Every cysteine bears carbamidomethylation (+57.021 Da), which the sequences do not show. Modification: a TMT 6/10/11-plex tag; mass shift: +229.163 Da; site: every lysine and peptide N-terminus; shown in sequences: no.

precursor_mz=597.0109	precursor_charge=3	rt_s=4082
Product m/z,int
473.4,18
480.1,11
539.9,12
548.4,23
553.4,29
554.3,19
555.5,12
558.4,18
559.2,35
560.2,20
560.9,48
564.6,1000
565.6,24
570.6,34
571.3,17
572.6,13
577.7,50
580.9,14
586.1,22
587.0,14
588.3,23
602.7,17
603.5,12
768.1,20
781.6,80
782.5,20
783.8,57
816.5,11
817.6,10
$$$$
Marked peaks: 564.6 prec-H3PO4+++, 553.4 y5++
Putative peptide: RMS[+79.9663]FQKPK, 0.95
Mods: phosphorylation on S3; Molecular formula: C69[13C]12H137N17[15N]3O20PS; Precursor mass error: +1.0 ppm; Intensity explained: 61%; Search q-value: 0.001; Protein: Oxidation resistance protein 1 (Oxr1, Q4KMM3); Residues: 88-95; Precursor neutral mass: 1788.011 Da; Residues the ladder does not order: R1-S3, F4-K8

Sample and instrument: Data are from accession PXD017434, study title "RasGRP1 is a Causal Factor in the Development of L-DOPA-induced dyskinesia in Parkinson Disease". Organism: Mus musculus. Sample conditions: material: striatum; treatment: L-DOPA; extract: phosphopeptide enrichment (Fe-NTA). Proteins were cut into peptides with trypsin. Fragmentation was carried out by CID, with Orbitrap Fusion as the instrument. Fragment tolerance: 0.5 m/z.